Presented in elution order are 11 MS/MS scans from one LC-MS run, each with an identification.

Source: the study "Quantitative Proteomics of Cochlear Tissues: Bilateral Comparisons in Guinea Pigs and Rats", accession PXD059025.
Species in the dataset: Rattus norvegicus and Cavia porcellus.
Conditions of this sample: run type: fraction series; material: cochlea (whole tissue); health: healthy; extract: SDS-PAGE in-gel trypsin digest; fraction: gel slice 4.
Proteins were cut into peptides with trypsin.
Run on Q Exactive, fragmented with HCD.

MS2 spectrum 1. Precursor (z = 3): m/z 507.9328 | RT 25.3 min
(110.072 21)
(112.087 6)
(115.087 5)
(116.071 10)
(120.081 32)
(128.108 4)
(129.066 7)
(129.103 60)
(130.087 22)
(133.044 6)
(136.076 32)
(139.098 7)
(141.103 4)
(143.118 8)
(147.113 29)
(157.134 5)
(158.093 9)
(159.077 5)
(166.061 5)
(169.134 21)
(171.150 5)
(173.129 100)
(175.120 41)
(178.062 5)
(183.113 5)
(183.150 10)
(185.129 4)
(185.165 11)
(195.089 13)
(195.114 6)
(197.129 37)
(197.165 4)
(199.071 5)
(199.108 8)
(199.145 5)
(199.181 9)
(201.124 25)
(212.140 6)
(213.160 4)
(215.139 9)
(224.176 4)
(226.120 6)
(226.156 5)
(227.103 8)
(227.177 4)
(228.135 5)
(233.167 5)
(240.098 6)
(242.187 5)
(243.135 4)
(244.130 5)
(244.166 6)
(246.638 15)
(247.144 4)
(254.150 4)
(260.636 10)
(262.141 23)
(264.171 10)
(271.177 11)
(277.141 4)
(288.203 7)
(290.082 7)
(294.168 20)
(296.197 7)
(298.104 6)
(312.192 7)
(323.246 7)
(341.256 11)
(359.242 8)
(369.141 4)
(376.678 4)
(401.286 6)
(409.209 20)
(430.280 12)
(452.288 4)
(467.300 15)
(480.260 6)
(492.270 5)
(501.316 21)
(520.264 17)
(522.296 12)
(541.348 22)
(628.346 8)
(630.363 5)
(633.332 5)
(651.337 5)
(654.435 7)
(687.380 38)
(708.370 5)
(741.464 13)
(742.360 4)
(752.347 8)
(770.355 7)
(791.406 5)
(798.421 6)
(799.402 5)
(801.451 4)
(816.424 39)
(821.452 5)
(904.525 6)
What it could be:
* KLVQQNC(cam)ELFDK (99%)
Annotated peaks:
ion	m/z
F immonium	120.081
y1-H2O	129.103
y1-NH3	130.087
C(cam) immonium	133.044
y1	147.113
b2-H2O	224.176
b4-H2O^2+	226.156
b2	242.187
y2-H2O	244.130
y2	262.141
b3-H2O	323.246
b3	341.256
y3	409.209
b4-NH3	452.288
y4	522.296
y5-H2O	633.332
y5	651.337

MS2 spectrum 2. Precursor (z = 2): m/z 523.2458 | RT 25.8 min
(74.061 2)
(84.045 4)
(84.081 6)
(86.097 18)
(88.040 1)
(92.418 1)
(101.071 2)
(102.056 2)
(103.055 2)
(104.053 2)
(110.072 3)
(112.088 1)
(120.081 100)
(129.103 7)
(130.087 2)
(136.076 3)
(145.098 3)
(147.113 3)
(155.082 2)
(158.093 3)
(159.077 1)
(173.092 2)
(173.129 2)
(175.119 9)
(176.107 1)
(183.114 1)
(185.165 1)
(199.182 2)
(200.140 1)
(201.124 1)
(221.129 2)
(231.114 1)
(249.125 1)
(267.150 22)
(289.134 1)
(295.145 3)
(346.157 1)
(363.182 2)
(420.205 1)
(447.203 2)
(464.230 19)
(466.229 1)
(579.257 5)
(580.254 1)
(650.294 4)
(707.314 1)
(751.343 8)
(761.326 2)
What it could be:
* FFTADTGMR (99%)
Annotated peaks:
ion	m/z
T immonium	74.061
D immonium	88.040
M immonium	104.053
R-NH3 immonium	112.088
F immonium	120.081
TA-CO internal	145.098
TA-H2O internal	155.082
y1-NH3	158.093
TG internal	159.077
TA internal	173.092
y1	175.119
FT-CO internal	221.129
FT-H2O internal	231.114
FT internal	249.125
a2	267.150
y2-NH3	289.134
b2	295.145
y3-NH3	346.157
y3	363.182
y4-NH3	447.203
y4	464.230
y5	579.257
y6	650.294
y7	751.343

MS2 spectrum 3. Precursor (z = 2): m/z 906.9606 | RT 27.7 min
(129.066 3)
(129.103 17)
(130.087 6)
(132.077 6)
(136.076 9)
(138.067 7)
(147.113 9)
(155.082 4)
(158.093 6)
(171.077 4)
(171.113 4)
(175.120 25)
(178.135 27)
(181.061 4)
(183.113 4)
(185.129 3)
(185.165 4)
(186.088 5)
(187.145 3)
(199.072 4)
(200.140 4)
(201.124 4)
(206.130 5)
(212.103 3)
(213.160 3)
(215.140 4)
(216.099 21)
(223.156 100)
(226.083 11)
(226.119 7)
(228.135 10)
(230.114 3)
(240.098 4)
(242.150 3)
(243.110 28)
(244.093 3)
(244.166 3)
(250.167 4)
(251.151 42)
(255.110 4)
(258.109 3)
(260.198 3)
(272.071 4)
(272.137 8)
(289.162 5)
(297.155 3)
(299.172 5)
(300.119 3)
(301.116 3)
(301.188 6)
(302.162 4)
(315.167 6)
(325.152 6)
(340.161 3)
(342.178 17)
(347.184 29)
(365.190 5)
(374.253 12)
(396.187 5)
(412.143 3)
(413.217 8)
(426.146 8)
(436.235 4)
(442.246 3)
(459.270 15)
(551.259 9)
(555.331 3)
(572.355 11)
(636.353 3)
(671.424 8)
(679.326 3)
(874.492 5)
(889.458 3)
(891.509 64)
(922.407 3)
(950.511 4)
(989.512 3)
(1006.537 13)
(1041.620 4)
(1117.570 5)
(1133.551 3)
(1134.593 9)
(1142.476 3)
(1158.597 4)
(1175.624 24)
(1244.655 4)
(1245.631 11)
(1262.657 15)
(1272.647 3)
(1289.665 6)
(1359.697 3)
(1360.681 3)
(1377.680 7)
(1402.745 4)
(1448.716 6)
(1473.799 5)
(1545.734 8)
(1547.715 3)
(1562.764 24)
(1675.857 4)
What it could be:
* HINADQQDGYVLGLNR (99%)
Annotated peaks:
ion	m/z
Y immonium	136.076
y1-NH3	158.093
LG internal	171.113
y1	175.120
VL-CO internal	185.165
NA internal	186.088
IN-CO internal	200.140
VL internal	213.160
DQ-CO internal	216.099
a2	223.156
IN internal	228.135
DQ internal	244.093
b2	251.151
y2-NH3	272.137
y2	289.162
INA internal	299.172
NAD internal	301.116
b3-H2O	347.184
b4	436.235
y4-NH3	442.246
y4	459.270
b5	551.259
y5-NH3	555.331
y5	572.355
y6	671.424
b6	679.326
y8	891.509
b8	922.407
y9-NH3	989.512
y9	1006.537
y10-NH3	1117.570
y10	1134.593
y11-H2O	1244.655
y11-NH3	1245.631
y11	1262.657
y12	1377.680
y13	1448.716
y14-NH3	1545.734
y14	1562.764
y15	1675.857

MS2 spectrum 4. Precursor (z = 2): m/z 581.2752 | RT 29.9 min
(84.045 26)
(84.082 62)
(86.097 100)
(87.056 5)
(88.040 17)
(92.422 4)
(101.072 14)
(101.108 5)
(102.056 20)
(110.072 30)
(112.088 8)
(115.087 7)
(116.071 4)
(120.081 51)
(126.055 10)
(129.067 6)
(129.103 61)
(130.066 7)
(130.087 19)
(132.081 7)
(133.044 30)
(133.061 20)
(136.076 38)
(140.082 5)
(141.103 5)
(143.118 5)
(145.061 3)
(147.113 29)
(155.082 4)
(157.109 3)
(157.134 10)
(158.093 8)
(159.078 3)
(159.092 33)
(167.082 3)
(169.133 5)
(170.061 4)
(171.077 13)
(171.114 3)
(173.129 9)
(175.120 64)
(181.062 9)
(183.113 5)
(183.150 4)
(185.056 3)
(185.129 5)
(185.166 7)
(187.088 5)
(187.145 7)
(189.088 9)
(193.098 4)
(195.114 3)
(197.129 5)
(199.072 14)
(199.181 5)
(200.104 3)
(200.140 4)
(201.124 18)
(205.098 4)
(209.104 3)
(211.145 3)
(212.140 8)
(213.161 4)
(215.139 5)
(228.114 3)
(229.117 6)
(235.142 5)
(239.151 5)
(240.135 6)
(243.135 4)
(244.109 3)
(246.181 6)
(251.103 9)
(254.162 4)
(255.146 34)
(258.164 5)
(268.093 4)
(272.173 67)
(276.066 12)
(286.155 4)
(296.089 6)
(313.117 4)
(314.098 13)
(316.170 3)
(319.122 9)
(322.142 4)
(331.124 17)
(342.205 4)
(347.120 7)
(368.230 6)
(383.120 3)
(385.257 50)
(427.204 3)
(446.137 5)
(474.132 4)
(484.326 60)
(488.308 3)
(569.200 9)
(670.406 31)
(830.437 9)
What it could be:
* ESDC(cam)WVLPR (99%)
Annotated peaks:
ion	m/z
E-H2O immonium	84.045
L/I immonium	86.097
D immonium	88.040
a1	102.056
R-NH3 immonium	112.088
C(cam) immonium	133.044
y1-H2O	157.109
y1-NH3	158.093
W immonium	159.092
y1	175.120
a2	189.088
b2-H2O	199.072
y2-H2O	254.162
y2-NH3	255.146
y2	272.173
b3-H2O	314.098
y3-NH3	368.230
y3	385.257
b4-H2O	474.132
y4	484.326
y5	670.406
y6	830.437

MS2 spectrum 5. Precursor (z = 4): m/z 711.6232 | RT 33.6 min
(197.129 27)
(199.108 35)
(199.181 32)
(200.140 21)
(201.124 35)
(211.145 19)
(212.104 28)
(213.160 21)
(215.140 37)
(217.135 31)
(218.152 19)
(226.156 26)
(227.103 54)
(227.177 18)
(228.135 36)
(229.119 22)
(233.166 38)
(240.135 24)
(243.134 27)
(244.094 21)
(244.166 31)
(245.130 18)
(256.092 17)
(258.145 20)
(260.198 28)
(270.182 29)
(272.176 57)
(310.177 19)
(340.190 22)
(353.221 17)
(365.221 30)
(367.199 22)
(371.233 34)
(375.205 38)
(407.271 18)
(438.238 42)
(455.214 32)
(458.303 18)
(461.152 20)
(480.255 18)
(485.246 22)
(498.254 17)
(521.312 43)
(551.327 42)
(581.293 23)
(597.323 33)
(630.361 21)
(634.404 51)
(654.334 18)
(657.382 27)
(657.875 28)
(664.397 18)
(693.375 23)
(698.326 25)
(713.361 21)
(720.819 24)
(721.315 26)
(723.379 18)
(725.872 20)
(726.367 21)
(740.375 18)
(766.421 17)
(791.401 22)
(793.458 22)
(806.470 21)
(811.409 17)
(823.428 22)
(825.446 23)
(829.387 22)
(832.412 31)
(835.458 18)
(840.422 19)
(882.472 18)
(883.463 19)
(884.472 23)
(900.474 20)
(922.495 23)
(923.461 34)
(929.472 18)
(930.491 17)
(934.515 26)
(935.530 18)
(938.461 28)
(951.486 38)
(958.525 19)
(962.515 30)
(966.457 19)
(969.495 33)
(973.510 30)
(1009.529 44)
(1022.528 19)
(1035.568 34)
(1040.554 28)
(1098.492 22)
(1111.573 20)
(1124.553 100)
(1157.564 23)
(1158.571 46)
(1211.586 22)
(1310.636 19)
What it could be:
* KIEPELDGSAAVTSHDSSTNGLINFIK (90%)
Annotated peaks:
ion	m/z
y2	260.198
b3-H2O	353.221
b3	371.233
y3	407.271
b9^2+	485.246
y4	521.312
b5	597.323
y5	634.404
b6-NH3	693.375
y13^2+	723.379
b7	825.446
b8	882.472
y18-NH3^2+	929.472
b9-H2O	951.486
b9	969.495
b10-H2O	1022.528
b10	1040.554
b11	1111.573

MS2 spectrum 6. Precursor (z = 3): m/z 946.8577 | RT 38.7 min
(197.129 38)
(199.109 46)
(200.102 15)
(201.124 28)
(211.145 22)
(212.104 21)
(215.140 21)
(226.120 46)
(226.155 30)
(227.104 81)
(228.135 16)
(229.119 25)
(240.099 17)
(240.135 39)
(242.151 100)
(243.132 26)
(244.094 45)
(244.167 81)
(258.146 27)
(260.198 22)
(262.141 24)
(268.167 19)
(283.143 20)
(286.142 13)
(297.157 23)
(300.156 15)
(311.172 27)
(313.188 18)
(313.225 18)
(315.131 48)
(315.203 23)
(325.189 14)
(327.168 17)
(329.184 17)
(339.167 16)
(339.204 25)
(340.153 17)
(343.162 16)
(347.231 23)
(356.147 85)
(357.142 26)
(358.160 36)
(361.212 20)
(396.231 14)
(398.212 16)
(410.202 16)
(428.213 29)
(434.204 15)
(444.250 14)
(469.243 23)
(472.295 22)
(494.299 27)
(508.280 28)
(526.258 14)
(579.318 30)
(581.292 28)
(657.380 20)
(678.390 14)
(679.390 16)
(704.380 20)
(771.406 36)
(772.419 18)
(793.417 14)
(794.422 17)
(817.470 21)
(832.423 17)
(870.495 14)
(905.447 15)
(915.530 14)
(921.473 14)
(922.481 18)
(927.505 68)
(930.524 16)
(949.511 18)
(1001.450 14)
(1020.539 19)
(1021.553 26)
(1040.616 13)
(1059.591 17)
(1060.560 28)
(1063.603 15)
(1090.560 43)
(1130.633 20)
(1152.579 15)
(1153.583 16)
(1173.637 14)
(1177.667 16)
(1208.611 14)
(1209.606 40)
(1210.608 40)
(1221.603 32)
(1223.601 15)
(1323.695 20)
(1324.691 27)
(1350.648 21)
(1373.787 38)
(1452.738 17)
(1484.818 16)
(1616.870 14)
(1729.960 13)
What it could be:
* VAAVSSAGAGPAAVLDQPVHIQEIIEAPK (90%)
Annotated peaks:
ion	m/z
y2-H2O	226.155
b3	242.151
y2	244.167
y3	315.203
y4	444.250
y12-H2O^2+	678.390
b10	771.406
b12-H2O	921.473
y8	927.505
b22^2+	1020.539
y9	1040.616
y10	1177.667
y12	1373.787
y13-NH3	1484.818
y14	1616.870
y15	1729.960

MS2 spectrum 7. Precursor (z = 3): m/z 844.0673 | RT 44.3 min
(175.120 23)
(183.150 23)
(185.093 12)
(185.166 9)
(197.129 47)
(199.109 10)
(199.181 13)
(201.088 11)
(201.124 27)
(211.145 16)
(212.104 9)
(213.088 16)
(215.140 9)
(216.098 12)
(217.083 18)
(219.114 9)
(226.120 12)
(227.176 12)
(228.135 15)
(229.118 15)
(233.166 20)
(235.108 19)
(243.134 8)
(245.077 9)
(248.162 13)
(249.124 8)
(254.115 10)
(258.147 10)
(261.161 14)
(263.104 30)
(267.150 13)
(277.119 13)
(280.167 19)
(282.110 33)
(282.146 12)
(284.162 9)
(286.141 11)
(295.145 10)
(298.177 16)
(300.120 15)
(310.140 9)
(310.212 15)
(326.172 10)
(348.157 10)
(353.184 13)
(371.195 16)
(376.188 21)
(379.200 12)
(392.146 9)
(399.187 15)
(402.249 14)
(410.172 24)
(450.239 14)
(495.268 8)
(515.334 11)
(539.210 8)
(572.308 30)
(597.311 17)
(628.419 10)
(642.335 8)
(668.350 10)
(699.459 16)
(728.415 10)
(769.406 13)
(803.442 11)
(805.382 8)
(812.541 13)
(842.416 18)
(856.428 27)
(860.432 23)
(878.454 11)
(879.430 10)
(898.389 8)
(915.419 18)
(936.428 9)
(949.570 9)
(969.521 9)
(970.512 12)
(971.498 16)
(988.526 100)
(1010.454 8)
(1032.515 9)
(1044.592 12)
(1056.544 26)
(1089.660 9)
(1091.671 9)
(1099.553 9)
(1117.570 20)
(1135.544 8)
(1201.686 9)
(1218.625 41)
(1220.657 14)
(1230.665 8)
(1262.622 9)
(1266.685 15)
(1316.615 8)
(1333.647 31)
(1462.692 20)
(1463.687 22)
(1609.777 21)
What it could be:
* DSPVLFDFFEDTEPYRPQAEK (99%)
Annotated peaks:
ion	m/z
y2-H2O	258.147
b3-H2O	282.110
SPV internal	284.162
b3	300.120
PVL internal	310.212
a4	371.195
LFD internal	376.188
FED internal	392.146
b4	399.187
FDF internal	410.172
y5	572.308
y6	728.415
y13^2+	805.382
y15^2+	936.428
y8-H2O	970.512
y8-NH3	971.498
y8	988.526
y9-H2O	1099.553
y9	1117.570
y10	1218.625
y11-NH3	1316.615
y11	1333.647
y12	1462.692
y12 13C	1463.687
y13	1609.777

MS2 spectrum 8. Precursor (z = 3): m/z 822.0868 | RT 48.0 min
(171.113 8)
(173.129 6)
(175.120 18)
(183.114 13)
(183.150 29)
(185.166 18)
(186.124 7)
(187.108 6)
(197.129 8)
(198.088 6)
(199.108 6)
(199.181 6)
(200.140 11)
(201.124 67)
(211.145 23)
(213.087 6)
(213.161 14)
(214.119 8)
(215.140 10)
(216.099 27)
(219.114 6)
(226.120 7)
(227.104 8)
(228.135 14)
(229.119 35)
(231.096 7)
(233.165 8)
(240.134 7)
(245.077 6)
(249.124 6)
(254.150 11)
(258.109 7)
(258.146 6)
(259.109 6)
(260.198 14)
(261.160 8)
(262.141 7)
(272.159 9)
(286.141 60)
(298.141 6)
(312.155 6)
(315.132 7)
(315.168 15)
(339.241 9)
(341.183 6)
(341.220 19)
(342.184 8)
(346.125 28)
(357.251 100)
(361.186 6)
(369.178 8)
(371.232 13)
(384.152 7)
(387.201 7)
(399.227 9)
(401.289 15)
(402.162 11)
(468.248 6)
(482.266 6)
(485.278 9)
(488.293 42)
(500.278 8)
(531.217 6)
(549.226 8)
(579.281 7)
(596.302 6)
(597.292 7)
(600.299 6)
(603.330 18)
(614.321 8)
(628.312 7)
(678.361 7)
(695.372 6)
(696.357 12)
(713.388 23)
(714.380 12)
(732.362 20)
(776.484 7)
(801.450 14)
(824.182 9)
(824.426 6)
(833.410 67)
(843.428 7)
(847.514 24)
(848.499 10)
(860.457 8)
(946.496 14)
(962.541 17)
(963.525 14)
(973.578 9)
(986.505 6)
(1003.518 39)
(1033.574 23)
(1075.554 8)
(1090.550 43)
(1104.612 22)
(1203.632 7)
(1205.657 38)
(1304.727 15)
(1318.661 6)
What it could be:
* DLGITNVFSGAADLSGITEDMPLK (99%)
Annotated peaks:
ion	m/z
LG internal	171.113
PL-CO internal	183.150
NV-CO internal	186.124
IT-H2O internal	197.129
TN-H2O internal	198.088
a2	201.124
PL internal	211.145
NV internal	214.119
IT internal	215.140
TN internal	216.099
b2	229.119
ED internal	245.077
GIT-H2O internal	254.150
AAD internal	258.109
a3	258.146
y2	260.198
GIT internal	272.159
b3	286.141
GAAD internal	315.132
TNV internal	315.168
y3-H2O	339.241
MPL internal	342.184
TED internal	346.125
y3	357.251
NVF internal	361.186
a4	371.232
b4	399.227
b5-H2O	482.266
y4	488.293
b5	500.278
b6-H2O	596.302
b6-NH3	597.292
b6	614.321
b7-H2O	695.372
b7-NH3	696.357
b7	713.388
y6	732.362
y7	833.410
b8-NH3	843.428
b8	860.457
y8	946.496
b10-H2O	986.505
y9	1003.518
b11	1075.554
y10	1090.550
y11	1203.632
y12	1318.661
Another precursor seems to contribute: IVQVTAADAFLDLIR (2+), giving y1 175.120, b2 213.161, b3 341.220, y3 401.289, y8 962.541, y9 1033.574, y10 1104.612, y11 1205.657, y12 1304.727

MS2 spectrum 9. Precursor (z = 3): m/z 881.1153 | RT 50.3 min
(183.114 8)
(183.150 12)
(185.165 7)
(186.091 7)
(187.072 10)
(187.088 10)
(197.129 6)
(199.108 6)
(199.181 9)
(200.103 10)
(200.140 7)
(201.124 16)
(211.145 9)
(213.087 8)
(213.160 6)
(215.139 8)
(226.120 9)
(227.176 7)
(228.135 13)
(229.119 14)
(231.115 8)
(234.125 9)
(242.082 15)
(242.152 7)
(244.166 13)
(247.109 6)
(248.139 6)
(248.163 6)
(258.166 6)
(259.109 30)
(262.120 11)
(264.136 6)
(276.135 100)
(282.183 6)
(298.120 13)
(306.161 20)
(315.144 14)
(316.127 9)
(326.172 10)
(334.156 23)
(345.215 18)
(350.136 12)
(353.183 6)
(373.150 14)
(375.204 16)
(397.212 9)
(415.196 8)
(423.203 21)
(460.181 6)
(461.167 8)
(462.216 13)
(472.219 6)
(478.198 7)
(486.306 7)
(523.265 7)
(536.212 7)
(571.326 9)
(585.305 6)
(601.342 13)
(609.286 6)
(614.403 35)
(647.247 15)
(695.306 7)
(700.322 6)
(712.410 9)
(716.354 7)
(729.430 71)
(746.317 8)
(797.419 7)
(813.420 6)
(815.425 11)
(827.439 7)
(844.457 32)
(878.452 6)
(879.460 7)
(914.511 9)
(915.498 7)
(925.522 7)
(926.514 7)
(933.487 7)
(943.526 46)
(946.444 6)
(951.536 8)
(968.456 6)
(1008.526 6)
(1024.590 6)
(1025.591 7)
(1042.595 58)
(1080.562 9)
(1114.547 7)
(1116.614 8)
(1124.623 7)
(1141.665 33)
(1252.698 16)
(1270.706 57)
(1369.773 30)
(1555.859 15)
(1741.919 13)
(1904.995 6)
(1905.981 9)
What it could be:
* FQFWQYGEWVEVVVDDRLPTK (99%)
Annotated peaks:
ion	m/z
LP-CO internal	183.150
GE internal	187.072
PT internal	199.108
VE-CO internal	201.124
LP internal	211.145
VE internal	229.119
a2	248.139
y2	248.163
b2-NH3	259.109
b2	276.135
FW-CO internal	306.161
FW internal	334.156
y3	345.215
YGE internal	350.136
GEW internal	373.150
b3	423.203
QFW internal	462.216
GEWV internal	472.219
QYGE internal	478.198
b4	609.286
y5	614.403
y6-NH3	712.410
y6	729.430
y7	844.457
y8-H2O	925.522
y8	943.526
y9-H2O	1024.590
y9-H2O 13C	1025.591
y9	1042.595
y10	1141.665
y11-H2O	1252.698
y11	1270.706
y12	1369.773
y13	1555.859
y15	1741.919
y16	1904.995

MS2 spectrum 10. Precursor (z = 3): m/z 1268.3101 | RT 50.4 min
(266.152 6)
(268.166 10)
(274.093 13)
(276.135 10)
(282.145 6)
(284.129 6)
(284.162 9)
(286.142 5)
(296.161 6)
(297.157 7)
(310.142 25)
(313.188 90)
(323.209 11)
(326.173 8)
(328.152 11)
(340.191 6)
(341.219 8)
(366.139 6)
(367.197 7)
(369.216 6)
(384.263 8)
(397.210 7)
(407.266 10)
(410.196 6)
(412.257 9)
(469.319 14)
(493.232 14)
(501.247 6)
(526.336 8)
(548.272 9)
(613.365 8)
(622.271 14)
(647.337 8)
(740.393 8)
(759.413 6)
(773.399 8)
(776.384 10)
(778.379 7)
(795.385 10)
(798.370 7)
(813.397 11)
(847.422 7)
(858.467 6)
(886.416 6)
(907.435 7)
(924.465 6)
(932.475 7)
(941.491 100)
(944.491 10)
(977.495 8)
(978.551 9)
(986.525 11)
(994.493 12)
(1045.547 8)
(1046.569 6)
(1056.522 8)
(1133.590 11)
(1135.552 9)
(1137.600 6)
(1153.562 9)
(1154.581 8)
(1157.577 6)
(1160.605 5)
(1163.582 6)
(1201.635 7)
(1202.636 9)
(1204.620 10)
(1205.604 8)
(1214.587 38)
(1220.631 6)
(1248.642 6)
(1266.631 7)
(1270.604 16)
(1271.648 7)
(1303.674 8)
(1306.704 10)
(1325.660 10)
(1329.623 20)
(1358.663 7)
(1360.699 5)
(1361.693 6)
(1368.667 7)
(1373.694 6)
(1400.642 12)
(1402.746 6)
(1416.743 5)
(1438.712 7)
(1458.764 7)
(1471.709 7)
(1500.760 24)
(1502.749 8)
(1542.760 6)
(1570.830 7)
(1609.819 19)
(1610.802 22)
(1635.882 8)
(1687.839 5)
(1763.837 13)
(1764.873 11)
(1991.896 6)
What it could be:
* AQLVPLPVSTYVEFAVVATDC(cam)AAADGTDPAC(cam)SGPPKK (90%)
Annotated peaks:
ion	m/z
PVS-H2O internal	266.152
PVS internal	284.162
b3-NH3	296.161
b3	313.188
PPK internal	323.209
QLV internal	341.219
a4	384.263
VPLP internal	407.266
b4	412.257
y4	469.319
TYVE internal	493.232
y5	526.336
PVSTY internal	548.272
y6	613.365
y7	773.399
y9-NH3	924.465
y9	941.491
y10	1056.522
y11	1157.577
y12	1214.587
y13	1329.623
y14	1400.642
y15	1471.709

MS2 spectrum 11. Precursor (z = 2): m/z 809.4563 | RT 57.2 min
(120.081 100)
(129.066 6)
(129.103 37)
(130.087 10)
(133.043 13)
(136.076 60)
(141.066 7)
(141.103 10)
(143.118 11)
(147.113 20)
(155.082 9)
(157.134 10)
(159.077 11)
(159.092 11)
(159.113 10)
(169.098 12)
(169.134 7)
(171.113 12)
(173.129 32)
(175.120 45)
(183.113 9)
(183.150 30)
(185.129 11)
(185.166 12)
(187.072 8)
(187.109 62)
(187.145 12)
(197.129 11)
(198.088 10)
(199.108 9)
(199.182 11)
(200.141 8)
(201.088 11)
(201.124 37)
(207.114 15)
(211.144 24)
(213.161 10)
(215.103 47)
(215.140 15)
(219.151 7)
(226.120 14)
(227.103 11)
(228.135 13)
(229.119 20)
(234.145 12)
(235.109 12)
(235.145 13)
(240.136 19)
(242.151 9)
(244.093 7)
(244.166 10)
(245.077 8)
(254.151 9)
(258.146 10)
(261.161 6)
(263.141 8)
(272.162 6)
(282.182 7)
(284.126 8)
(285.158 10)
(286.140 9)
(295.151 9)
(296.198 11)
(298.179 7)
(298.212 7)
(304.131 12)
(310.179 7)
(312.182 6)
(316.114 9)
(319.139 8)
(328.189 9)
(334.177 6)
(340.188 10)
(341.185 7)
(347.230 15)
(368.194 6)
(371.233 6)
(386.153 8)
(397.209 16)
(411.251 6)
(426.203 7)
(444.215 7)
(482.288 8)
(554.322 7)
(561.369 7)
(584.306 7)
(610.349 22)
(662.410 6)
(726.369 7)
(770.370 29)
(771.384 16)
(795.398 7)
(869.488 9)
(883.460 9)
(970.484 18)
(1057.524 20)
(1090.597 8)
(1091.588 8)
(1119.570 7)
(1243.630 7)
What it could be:
* DVLSLAEDITTILSK (99%)
Annotated peaks:
ion	m/z
y1-H2O	129.103
y1-NH3	130.087
y1	147.113
a2	187.109
b2	215.103
y2	234.145
b3-H2O	310.179
b3	328.189
y3	347.230
b4-H2O	397.209
y6	662.410
y10	1090.597